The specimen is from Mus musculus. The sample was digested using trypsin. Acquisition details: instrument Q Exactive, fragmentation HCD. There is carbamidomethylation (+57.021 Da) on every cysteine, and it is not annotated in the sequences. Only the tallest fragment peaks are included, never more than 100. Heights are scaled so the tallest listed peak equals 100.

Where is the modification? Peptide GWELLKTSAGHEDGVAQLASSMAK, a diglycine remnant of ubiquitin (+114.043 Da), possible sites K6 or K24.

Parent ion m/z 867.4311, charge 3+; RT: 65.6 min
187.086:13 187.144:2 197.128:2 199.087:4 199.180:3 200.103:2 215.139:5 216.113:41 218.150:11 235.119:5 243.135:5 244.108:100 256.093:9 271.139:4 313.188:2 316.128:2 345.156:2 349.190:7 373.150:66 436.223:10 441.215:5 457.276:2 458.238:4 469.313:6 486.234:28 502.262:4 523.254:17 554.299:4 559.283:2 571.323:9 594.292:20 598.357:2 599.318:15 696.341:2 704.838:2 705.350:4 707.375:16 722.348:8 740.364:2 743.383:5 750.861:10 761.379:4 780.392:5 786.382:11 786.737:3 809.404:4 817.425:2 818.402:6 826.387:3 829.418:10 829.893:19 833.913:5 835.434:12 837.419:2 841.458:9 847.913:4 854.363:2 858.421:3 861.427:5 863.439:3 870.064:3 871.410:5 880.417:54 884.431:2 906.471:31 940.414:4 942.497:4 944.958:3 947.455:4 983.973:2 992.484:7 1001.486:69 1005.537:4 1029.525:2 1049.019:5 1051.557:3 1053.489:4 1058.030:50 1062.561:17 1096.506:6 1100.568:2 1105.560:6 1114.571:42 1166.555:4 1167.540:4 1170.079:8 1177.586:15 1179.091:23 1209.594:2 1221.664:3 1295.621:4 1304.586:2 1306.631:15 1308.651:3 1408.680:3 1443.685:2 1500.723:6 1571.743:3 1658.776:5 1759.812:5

K6 accounts for y6 at 594.292, y18^2 at 880.417 and y9 at 906.471, which K24 cannot do. The peptide is GWELLK[GG]TSAGHEDGVAQLASSMAK; the site is K6.

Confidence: confident
Labelled peaks:
y2	218.150
y3	349.190
y4	436.223
y5	523.254
y6	594.292
y7	707.375
y8	835.434
y9	906.471
y10	1005.537
y11	1062.561
y12	1177.586
y13	1306.631
y14	1443.685
y14^2	722.348
y15	1500.723
y15^2	750.861
y16	1571.743
y16^2	786.382
y17	1658.776
y17^2	829.893
y18	1759.812
y18^2	880.417
y19^2	1001.486
y20^2	1058.030
y21^2	1114.571
y21^3	743.383
y22^2	1179.091
b2	244.108
b3	373.150
b4	486.234
b5	599.318
b6	841.458
b7	942.497
b9	1100.568
b15^2	847.913
b17^2	947.455
y8-H2O	817.425
y8-NH3	818.402
y18-H2O^2	871.410
y19-H2O^2	992.484
y20-H2O^2	1049.019
y21-H2O^2	1105.560
y22-H2O^2	1170.079
a2	216.113
a3	345.156
a4	458.238
a5	571.323
p-H2O^3	861.427
internal AQ	200.103
internal EL-CO	215.139
internal EL	243.135
internal AQL	313.188
internal WE	316.128
internal LK[GG]T	457.276
internal LLK[GG]	469.313
internal K[GG]TSA	502.262
internal ELLK[GG]	598.357